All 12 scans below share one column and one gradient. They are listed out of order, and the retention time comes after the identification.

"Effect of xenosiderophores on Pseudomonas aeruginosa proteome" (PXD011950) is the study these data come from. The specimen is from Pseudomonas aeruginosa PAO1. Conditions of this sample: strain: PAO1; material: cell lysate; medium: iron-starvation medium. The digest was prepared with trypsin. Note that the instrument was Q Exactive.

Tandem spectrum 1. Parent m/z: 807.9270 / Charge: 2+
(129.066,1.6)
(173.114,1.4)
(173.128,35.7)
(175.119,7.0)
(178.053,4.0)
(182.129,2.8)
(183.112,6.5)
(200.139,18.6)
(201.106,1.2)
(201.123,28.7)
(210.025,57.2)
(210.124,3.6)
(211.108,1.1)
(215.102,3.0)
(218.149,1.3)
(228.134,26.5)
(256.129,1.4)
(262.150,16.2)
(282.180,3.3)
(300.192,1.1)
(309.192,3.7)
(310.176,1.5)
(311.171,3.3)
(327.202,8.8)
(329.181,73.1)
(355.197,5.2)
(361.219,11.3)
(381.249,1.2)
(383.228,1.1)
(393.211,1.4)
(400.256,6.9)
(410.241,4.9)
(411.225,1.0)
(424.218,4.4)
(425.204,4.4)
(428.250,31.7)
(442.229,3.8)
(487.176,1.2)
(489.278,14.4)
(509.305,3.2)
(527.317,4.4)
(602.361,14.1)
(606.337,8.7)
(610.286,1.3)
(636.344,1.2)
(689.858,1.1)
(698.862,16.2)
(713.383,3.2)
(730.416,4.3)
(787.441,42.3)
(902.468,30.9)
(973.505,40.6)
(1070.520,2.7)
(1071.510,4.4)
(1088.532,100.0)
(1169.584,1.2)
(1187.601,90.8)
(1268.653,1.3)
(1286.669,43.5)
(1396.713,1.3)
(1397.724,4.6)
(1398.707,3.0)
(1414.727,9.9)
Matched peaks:
ion	m/z
y1	175.119
y2	262.150
y3	361.219
y4	489.278
y5	602.361
y6	730.416
y7	787.441
y8	902.468
y9	973.505
y10	1088.532
y11	1187.601
y12	1286.669
y13	1414.727
b2	201.123
b3	329.181
b4	428.250
b5	527.317
b7	713.383
y10-H2O	1070.520
y10-NH3	1071.510
y11-H2O	1169.584
y12-H2O	1268.653
y13-H2O	1396.713
y13-H2O^2	698.862
b2-H2O	183.112
b3-H2O	311.171
b4-H2O	410.241
b4-NH3	411.225
b5-H2O	509.305
a2	173.128
a4	400.256
int. VQ-CO	200.139
int. VD	215.102
int. VQ	228.134
int. VQV	327.202
int. QVVD	442.229
Ranked matches:
#1 TVQVVDADGQLQVSR (confidence 0.99)
RT (min): 80.8

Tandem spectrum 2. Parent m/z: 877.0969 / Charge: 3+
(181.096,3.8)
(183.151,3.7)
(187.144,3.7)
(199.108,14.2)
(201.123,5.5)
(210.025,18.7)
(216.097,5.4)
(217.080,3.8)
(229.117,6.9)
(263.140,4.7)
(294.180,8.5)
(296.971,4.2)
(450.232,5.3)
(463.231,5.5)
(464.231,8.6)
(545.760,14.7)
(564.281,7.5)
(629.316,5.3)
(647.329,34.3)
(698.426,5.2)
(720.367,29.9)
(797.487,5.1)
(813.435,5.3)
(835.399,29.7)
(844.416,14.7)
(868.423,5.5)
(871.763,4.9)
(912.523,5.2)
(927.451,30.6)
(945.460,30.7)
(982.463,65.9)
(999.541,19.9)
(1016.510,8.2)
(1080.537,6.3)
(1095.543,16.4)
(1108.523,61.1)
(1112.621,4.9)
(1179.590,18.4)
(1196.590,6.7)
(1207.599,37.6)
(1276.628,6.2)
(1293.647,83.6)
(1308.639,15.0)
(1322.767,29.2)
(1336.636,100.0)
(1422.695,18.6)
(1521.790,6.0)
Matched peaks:
ion	m/z
y4	463.231
y5	564.281
y7	720.367
y8	835.399
y9	982.463
y10	1095.543
y11	1196.590
y12	1293.647
y12^2	647.329
y13	1422.695
b5	629.316
b8	844.416
b9	945.460
b10	1108.523
b11	1207.599
b12	1336.636
y11-NH3	1179.590
y12-NH3	1276.628
b9-H2O	927.451
b9-H2O^2	464.231
b10-H2O^2	545.760
a12	1308.639
int. PT-H2O	181.096
int. PT	199.108
int. VT	201.123
int. TN	216.097
int. VE	229.117
int. YV	263.140
Ranked matches:
#1 RTLEETGGTYVEPTIFDGVTNAMK (confidence 0.99)
RT (min): 118.2

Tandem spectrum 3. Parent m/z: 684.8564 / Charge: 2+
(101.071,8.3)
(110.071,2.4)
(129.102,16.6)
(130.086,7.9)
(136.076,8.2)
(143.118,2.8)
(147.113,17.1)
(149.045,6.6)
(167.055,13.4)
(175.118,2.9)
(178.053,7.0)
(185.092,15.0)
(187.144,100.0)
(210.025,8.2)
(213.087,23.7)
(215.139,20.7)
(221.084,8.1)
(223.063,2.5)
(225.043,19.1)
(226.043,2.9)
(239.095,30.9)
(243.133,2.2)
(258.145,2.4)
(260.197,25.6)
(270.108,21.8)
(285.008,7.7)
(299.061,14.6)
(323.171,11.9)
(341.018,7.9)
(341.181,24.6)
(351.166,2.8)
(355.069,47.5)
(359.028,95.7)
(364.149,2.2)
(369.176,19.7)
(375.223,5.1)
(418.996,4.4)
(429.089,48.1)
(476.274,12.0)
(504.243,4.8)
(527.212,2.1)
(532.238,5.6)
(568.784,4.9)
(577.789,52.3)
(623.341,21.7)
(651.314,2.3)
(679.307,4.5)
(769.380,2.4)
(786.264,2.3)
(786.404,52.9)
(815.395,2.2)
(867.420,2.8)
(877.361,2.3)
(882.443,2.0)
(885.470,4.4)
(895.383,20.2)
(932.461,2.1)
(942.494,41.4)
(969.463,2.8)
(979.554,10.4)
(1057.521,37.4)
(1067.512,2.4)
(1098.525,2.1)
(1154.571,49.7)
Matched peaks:
ion	m/z
y1	147.113
y2	260.197
y3	375.223
y4	476.274
y5	623.341
y6	786.404
y7	885.470
y8	942.494
y9	1057.521
y10	1154.571
y10^2	577.789
b2	215.139
y1-H2O	129.102
y1-NH3	130.086
y6-NH3	769.380
y10-H2O^2	568.784
a2	187.144
int. PD-CO	185.092
int. PD	213.087
int. PDG	270.108
int. FTD	364.149
int. PDGV	369.176
int. YFTD	527.212
int. PDGVY	532.238
int. PDGVYF	679.307
immonium Y	136.076
Ranked matches:
#1 TLPDGVYFTDLK (confidence 0.99)
RT (min): 106.7

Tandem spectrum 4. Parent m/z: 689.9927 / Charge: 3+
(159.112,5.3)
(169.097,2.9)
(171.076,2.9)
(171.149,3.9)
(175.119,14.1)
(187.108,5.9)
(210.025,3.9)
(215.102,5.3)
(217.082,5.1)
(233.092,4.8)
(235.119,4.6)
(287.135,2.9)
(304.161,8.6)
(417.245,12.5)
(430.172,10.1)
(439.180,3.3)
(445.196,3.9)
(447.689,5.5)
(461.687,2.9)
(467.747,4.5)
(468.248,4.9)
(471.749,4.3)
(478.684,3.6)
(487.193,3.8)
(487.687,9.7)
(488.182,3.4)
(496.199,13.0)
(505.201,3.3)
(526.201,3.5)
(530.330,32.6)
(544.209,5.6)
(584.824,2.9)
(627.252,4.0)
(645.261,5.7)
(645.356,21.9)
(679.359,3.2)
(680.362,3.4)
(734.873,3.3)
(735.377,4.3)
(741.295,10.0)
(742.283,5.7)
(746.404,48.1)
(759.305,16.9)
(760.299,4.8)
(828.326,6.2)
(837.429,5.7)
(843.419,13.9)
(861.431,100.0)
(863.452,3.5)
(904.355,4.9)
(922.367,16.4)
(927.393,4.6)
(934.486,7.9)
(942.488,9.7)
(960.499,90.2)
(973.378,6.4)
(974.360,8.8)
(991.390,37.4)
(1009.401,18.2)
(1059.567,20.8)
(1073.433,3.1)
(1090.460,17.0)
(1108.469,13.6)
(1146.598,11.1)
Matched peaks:
ion	m/z
y1	175.119
y2	304.161
y3	417.245
y4	530.330
y5	645.356
y6	746.404
y7	861.431
y8	960.499
y9	1059.567
y10	1146.598
b3	430.172
b5	645.261
b6	759.305
b7	922.367
b7^2	461.687
b8	1009.401
b8^2	505.201
b9	1108.469
y2-NH3	287.135
y7-H2O	843.419
y8-H2O	942.488
y8-H2O^2	471.749
b4-H2O	526.201
b5-H2O	627.252
b6-H2O	741.295
b6-NH3	742.283
b7-H2O	904.355
b8-H2O	991.390
b8-H2O^2	496.199
b9-H2O	1090.460
int. SV-CO	159.112
int. SV-H2O	169.097
int. SV	187.108
int. VD	215.102
int. DT	217.082
int. DTDL	445.196
Ranked matches:
#1 EYHNTNYSVVDTDLIER (confidence 0.99)
RT (min): 99.3

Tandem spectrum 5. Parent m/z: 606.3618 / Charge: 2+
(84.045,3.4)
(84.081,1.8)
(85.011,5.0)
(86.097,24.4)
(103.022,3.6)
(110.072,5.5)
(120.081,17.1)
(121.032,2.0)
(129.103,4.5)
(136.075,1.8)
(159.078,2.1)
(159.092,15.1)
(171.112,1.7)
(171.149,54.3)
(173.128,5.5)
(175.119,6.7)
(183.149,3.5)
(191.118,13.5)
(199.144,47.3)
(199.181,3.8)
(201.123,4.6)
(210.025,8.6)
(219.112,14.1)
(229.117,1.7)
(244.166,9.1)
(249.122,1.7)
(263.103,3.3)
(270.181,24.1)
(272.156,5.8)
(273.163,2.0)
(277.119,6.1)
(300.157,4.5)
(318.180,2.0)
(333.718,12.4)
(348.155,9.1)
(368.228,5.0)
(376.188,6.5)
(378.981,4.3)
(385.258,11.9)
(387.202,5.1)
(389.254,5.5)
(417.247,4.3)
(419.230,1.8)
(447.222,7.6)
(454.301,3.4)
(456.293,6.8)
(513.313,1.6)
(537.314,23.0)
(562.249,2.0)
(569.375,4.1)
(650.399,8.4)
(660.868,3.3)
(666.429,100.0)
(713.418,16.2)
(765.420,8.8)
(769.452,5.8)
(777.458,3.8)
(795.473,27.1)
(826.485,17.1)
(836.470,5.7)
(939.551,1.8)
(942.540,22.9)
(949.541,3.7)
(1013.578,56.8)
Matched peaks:
ion	m/z
y1	175.119
y3	385.258
y4	456.293
y5	569.375
y6	666.429
y6^2	333.718
y7	795.473
y8	942.540
y9	1013.578
b2	199.144
b3	270.181
b4	417.247
y3-NH3	368.228
y7-H2O	777.458
a2	171.149
a4	389.254
int. VA	171.112
int. AF-CO	191.118
int. AF	219.112
int. FE-CO	249.122
int. FE	277.119
int. VAF	318.180
int. AFE	348.155
int. VAFE	447.222
immonium E-H2O	84.045
immonium L/I	86.097
immonium F	120.081
Ranked matches:
#1 VVAFEPLAPIR (confidence 0.99)
RT (min): 103.6

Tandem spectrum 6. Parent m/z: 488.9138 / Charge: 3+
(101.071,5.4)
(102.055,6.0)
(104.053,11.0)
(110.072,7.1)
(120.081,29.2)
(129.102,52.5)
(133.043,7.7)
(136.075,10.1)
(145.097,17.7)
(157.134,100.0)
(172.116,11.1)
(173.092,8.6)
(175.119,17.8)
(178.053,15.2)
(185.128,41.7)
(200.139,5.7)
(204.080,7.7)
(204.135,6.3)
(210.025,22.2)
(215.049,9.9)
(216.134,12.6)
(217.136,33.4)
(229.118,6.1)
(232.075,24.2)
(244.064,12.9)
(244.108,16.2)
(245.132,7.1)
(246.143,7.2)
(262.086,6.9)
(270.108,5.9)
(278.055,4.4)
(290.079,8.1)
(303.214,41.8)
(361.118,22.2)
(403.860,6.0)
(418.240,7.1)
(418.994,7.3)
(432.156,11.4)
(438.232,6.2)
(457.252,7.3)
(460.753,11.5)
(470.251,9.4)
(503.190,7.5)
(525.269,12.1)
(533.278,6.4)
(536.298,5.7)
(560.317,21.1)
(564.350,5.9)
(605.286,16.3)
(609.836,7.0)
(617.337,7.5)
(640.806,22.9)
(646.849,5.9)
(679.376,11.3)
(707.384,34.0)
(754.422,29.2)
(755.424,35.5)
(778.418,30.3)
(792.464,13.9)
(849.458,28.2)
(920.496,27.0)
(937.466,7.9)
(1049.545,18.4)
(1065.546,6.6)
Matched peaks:
ion	m/z
y1	175.119
y2	303.214
y3	418.240
y5	560.317
y6	707.384
y7	778.418
y8	849.458
y9	920.496
y9^2	460.753
y10	1049.545
y10^2	525.269
y11^2	605.286
y11^3	403.860
y12^2	640.806
b2	185.128
a2	157.134
int. AC(+57.02)-CO	204.080
int. AC(+57.02)	232.075
int. C(+57.02)E-CO	262.086
int. C(+57.02)E	290.079
int. AC(+57.02)E	361.118
int. AC(+57.02)EA	432.156
immonium E	102.055
immonium F	120.081
immonium C(cam)	133.043
Ranked matches:
#1 ALAC(+57.02)EAAAFAADKR (confidence 0.99)
RT (min): 77.8

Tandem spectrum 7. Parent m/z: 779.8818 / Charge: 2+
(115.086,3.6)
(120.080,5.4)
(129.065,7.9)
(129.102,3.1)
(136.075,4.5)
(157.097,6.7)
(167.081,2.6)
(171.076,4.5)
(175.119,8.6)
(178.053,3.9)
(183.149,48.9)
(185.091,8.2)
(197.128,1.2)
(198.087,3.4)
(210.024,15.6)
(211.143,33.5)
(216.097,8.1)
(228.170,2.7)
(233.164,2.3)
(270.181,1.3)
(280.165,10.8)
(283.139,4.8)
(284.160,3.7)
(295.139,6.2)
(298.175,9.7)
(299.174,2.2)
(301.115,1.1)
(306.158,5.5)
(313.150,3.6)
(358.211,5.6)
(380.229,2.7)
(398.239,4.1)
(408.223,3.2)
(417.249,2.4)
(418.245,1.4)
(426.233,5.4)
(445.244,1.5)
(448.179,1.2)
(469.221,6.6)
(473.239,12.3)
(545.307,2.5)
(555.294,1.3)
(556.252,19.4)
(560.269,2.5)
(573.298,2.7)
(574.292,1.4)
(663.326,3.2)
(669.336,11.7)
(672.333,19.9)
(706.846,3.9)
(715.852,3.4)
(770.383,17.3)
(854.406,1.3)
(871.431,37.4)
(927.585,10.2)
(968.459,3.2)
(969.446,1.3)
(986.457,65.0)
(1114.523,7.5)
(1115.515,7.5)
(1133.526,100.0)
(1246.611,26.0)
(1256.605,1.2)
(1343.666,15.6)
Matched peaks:
ion	m/z
y1	175.119
y2	306.158
y3	469.221
y4	556.252
y5	669.336
y6	770.383
y7	871.431
y8	986.457
y9	1133.526
y10	1246.611
y11	1343.666
y11^2	672.333
y12^2	715.852
b2	129.065
b3	216.097
b4	313.150
b5	426.233
b6	573.298
y7-NH3	854.406
y9-H2O	1115.515
y11-H2O^2	663.326
y12-H2O^2	706.846
b3-H2O	198.087
b4-H2O	295.139
b5-H2O	408.223
b6-H2O	555.294
a5	398.239
a6	545.307
int. SP-CO	157.097
int. SP-H2O	167.081
int. PL-CO	183.149
int. SP	185.091
int. PL	211.143
int. SPL-H2O	280.165
int. SPL	298.175
int. PLF	358.211
int. SPLF	445.244
int. PLFD	473.239
immonium F	120.080
immonium Y	136.075
Ranked matches:
#1 GASPLFDTTLSYMR (confidence 0.99)
RT (min): 116.6

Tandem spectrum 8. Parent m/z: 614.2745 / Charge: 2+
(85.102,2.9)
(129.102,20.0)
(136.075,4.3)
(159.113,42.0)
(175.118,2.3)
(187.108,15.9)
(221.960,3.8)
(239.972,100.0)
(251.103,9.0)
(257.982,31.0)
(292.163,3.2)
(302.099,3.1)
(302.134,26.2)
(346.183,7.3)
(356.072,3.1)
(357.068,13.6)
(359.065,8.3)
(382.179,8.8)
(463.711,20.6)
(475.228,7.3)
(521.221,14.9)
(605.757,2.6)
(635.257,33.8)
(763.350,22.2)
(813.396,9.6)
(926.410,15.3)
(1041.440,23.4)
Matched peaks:
ion	m/z
y1	175.118
y3	346.183
y4	475.228
y5	635.257
y6	763.350
y6^2	382.179
y7	926.410
y7^2	463.711
y8	1041.440
y8^2	521.221
b2	187.108
b3	302.134
a2	159.113
precursor-NH3^2	605.757
int. YK	292.163
immonium Y	136.075
Ranked matches:
#1 SVDYKC(+57.02)ENGR (confidence 0.99)
RT (min): 27.9

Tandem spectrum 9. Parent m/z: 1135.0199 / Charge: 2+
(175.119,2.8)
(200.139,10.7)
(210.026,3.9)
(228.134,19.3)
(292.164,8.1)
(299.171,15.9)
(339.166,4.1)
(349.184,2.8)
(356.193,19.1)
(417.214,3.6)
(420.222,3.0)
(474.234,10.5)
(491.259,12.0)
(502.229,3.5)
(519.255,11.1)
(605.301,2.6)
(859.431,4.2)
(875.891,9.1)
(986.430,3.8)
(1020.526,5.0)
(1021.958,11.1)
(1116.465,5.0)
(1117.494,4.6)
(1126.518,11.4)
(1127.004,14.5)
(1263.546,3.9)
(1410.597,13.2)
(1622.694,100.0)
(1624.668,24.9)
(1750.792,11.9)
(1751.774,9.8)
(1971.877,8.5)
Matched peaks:
ion	m/z
y1	175.119
y4	420.222
y7	605.301
y11	1116.465
y12	1263.546
y13	1410.597
y15	1622.694
y16	1750.792
y16^2	875.891
b2	228.134
b3	299.171
b4	356.193
b5	519.255
b8	859.431
b4-NH3	339.166
b5-NH3	502.229
a2	200.139
a5	491.259
precursor-NH3^2	1126.518
int. YK	292.164
Ranked matches:
#1 NLAGYKPDFFSC(+57.02)TYGAGGSTR (confidence 0.99)
RT (min): 104.7

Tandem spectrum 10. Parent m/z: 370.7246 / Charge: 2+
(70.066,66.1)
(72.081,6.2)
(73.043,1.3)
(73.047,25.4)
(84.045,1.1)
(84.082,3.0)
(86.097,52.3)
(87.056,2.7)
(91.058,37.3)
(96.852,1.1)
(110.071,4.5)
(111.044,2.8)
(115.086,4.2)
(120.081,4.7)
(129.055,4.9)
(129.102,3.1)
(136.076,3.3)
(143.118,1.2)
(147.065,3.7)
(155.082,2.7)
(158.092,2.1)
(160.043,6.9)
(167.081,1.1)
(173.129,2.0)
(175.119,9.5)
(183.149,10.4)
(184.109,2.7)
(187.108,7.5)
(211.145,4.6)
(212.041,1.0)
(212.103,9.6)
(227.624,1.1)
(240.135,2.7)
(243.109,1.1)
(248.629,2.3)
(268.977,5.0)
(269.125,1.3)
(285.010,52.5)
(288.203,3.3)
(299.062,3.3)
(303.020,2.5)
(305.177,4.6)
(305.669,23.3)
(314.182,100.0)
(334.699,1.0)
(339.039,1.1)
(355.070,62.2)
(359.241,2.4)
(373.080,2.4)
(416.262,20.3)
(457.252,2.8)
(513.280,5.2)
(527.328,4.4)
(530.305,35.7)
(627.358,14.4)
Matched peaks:
ion	m/z
y1	175.119
y2	288.203
y3	359.241
y4	416.262
y5	530.305
y6	627.358
y6^2	314.182
b2	211.145
y1-NH3	158.092
y5-NH3	513.280
y6-NH3^2	305.669
a2	183.149
int. PN-CO	184.109
int. PN	212.103
int. NGA	243.109
int. PNG	269.125
immonium P	70.066
immonium L/I	86.097
immonium N	87.056
Ranked matches:
#1 LPNGALR (confidence 0.99)
RT (min): 43.0

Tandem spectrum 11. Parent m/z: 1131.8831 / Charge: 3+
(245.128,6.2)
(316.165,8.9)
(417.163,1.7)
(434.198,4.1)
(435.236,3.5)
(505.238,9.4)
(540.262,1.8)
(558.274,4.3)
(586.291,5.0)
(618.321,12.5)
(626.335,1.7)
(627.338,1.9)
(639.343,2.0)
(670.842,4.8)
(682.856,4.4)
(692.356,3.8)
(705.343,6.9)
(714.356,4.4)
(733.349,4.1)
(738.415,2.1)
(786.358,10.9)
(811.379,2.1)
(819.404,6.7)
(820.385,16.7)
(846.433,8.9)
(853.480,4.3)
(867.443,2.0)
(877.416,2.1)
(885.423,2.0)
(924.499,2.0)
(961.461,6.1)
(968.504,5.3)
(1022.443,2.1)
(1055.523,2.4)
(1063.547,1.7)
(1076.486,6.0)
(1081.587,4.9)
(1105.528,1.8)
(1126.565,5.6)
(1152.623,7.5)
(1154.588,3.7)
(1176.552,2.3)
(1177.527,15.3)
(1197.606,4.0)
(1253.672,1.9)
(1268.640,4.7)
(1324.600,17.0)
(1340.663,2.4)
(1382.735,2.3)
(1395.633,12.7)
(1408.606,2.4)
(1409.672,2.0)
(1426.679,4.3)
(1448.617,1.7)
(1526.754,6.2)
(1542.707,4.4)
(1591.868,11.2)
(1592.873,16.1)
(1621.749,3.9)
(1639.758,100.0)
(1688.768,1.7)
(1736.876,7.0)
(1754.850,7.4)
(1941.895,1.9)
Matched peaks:
ion	m/z
y4	434.198
y5	505.238
y6	618.321
y7	733.349
y8	846.433
y9	961.461
y10	1076.486
y11	1177.527
y12	1324.600
y13	1395.633
y14	1542.707
y15	1639.758
y15^2	820.385
b6	639.343
b7	738.415
b8	867.443
b9	968.504
b10	1081.587
b11	1152.623
b12	1253.672
b12^2	627.338
b13	1382.735
b17	1754.850
y15-H2O	1621.749
y15-H2O^2	811.379
b13-H2O^2	682.856
b16-H2O^2	819.404
b17-H2O	1736.876
int. PF	245.128
int. PFA	316.165
int. TEAD	417.163
Ranked matches:
#1 IDPQGKVETLATEADSVPFAFTDDLDIASDGR (confidence 0.99)
RT (min): 126.2

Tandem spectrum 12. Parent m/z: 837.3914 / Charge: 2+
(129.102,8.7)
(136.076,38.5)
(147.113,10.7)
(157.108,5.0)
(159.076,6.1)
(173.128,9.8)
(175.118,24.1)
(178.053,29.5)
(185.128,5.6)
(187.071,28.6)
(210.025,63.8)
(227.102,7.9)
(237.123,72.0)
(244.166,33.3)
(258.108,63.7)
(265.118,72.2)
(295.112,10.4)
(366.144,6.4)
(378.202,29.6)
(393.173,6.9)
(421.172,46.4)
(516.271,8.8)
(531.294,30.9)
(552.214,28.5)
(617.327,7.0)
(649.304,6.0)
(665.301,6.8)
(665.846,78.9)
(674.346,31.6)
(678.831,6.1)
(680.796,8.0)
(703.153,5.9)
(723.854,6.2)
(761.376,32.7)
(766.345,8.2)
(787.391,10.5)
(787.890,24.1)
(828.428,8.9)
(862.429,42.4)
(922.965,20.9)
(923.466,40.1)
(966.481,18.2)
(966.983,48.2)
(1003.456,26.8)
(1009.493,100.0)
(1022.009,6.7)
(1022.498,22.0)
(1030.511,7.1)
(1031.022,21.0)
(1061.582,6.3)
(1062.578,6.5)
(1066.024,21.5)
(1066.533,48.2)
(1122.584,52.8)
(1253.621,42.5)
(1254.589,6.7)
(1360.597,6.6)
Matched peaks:
ion	m/z
y1	147.113
y2	244.166
y5	516.271
y6	617.327
y7	674.346
y8	761.376
y9	862.429
y10	1009.493
y11	1122.584
y12	1253.621
b2	187.071
b3	258.108
b4	421.172
b5	552.214
b6	665.301
y1-H2O	129.102
a2	159.076
int. YM	295.112
immonium Y	136.076
Ranked matches:
#1 DAAYMIFTSGTSGQPK (confidence 0.90)
RT (min): 101.0